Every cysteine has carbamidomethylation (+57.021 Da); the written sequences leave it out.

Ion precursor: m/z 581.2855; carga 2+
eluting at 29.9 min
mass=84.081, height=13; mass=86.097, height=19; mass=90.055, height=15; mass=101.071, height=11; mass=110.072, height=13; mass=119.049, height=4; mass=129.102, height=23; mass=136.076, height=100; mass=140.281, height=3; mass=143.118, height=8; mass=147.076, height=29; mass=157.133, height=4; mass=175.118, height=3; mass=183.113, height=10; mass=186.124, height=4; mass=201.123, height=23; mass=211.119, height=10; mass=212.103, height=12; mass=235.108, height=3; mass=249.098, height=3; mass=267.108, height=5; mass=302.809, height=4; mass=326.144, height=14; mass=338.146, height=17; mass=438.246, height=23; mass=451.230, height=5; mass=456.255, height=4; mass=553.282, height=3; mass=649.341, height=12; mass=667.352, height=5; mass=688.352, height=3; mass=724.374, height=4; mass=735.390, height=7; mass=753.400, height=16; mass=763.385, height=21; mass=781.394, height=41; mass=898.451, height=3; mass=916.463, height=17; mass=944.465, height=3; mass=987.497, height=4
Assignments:
| m/z | ion |
|---|---|
| 90.055 | y(1) +A |
| 147.076 | y(2) +G |
| 456.255 | b(4) |
| 667.352 | b(6) +PN |
| 781.394 | b(7) +N |
| 944.465 | b(8) +Y |
| 438.246 | b(4)-H2O |
| 649.341 | b(6)-H2O |
| 763.385 | b(7)-H2O |
| 201.123 | a(2) |
| 753.400 | a(7) |
| 916.463 | a(8) |
| 212.103 | internal PN |
| 235.108 | internal YA |
| 326.144 | internal PNN |
| 136.076 | immonium Y |
Proposed sequence: EVARPNNYAGA
P(correct): 99%
Alternative assignments: none in contention
Mods: none
Precursor error: -0.8 ppm
Explained intensity: 65%
Bonds covered: 6 of 10
Observed mass: 1160.556 Da

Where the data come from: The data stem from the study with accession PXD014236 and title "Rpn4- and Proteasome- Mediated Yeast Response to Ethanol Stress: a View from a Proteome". Sample origin: Saccharomyces cerevisiae. Enzymatic digestion was performed using trypsin. The instrument in this experiment was Q Exactive HF.